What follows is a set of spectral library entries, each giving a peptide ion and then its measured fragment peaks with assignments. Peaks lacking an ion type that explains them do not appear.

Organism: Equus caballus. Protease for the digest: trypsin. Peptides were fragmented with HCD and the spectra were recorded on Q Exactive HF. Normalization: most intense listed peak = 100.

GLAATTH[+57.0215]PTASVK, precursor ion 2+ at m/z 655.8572
m=110.071 i=27 [imm(H)],
m=129.102 i=100 [y1-18],
m=130.087 i=41 [y1-17],
m=143.118 i=92 [a2],
m=147.113 i=56 [y1],
m=171.113 i=76 [b2],
m=242.150 i=67 [b3],
m=292.139 i=12 [internal H[+57.0215]P],
m=333.213 i=12 [y3],
m=404.248 i=10 [y4],
m=468.218 i=11 [internal ATTH[+57.0215]],
m=499.763 i=15 [y9^2],
m=535.288 i=24 [y10^2],
m=570.807 i=28 [y11^2],
m=602.351 i=97 [y6],
m=691.345 i=15 [b7-18],
m=709.365 i=29 [b7],
m=778.408 i=20 [y7-18],
m=796.441 i=25 [y7],
m=897.486 i=25 [y8],
m=998.526 i=40 [y9],
m=1047.506 i=14 [b11-18],
m=1065.519 i=14 [b11],
m=1069.559 i=27 [y10],
m=1140.583 i=23 [y11],
m=1146.583 i=12 [b12-18]
Est. probability: 90%